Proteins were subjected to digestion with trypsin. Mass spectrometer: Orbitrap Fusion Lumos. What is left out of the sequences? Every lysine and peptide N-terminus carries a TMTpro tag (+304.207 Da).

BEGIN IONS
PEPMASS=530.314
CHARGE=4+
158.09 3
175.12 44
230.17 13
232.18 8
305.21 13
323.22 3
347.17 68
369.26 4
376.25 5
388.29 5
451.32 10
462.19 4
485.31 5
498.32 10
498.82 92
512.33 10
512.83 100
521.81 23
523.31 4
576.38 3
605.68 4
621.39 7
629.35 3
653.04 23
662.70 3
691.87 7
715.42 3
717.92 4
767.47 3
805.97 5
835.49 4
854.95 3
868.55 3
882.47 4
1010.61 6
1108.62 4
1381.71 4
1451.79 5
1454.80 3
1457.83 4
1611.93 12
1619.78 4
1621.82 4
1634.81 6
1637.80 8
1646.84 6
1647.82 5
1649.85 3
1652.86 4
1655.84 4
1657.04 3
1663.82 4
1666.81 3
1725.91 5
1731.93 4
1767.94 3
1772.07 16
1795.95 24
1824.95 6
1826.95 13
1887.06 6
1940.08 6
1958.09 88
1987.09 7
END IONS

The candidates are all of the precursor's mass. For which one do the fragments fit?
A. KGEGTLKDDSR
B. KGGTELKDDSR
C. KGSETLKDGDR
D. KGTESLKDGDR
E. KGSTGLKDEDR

Answer: C

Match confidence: confident, 98%
Peak labels:
  158.09 y1-NH3
  175.12 y1
  305.21 whole tag
  347.17 y3
  369.26 b1^2+
  462.19 y4
  1010.61 b4
  1108.62 y7
  1381.71 y10
  1657.04 b7
  1772.07 b8